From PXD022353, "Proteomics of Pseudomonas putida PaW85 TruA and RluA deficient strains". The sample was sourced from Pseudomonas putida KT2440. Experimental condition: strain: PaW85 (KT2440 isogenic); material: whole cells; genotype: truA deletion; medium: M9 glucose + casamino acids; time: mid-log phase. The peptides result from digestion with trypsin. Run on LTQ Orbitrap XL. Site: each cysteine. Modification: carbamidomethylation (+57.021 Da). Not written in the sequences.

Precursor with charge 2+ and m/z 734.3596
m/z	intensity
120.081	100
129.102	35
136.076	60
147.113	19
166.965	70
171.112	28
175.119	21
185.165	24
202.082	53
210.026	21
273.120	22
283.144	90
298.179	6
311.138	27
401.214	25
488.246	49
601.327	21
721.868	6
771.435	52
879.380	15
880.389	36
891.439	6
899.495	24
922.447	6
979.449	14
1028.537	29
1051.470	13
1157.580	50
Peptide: FYEEQGLLSPER - 0.50 or FYEEQGLISPER - 0.50
Observed mass: 1466.705 Da
Matched peaks (top candidate): immonium F 120.081 | immonium Y 136.076 | internal GL 171.112 | y1 175.119 | a2 283.144 | internal LSP 298.179 | b2 311.138 | y3 401.214 | y4 488.246 | y5 601.327 | y7 771.435 | y8 899.495 | y9 1028.537 | y10 1157.580